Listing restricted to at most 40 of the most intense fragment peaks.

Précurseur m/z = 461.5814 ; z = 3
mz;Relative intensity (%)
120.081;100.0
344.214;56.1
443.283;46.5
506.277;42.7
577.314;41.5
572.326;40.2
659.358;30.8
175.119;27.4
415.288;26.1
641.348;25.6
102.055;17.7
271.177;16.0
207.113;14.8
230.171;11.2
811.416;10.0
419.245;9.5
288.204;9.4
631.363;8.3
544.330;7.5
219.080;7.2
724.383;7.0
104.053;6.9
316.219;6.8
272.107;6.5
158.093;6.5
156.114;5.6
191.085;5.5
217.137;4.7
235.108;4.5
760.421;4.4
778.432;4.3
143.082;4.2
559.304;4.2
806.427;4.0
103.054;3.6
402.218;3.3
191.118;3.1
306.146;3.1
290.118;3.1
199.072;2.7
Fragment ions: y1 +R at 175.12, y2 +L at 288.20, y3 +M at 419.25, y4 +S at 506.28, y5 +A at 577.31, y6 +F at 724.38, y7 +S at 811.42, b1 +(tmt)-N at 344.21, b2 +V at 443.28, b3 +E at 572.33, b4 +S at 659.36, b5 +F at 806.43, y1-NH3 at 158.09, y2-NH3 at 271.18, y3-NH3 at 402.22, y5-H2O at 559.30, b4-H2O at 641.35, a1 at 316.22, a2 at 415.29, a3 at 544.33, a4 at 631.36, a5 at 778.43, SM-CO internal at 191.09, SF-CO internal at 207.11, SM internal at 219.08, SF internal at 235.11, ASM-H2O internal at 272.11, ASM internal at 290.12, SFA internal at 306.15, imm E at 102.06, imm M at 104.05, imm F at 120.08, whole tag at 230.17
Peptide matches:
1. (tmt)-NVESFASMLR, 99%
Molecular formula: C57[13C]4H100N15[15N]O18S
Share of listed intensity explained: 96%
Protein match: Small ribosomal subunit protein bS1m (MRPS28, Q9Y2Q9)
Position in protein: 76-85
Species: Homo sapiens

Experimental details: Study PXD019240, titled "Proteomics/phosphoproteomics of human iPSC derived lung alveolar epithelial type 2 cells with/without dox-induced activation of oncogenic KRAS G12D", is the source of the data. Sample from Homo sapiens. Enzyme used for proteolysis: trypsin. Tandem mass spectra were obtained on Q Exactive HF-X. Processing: isotope clusters collapsed and converted to charge 1; other peaks left as measured.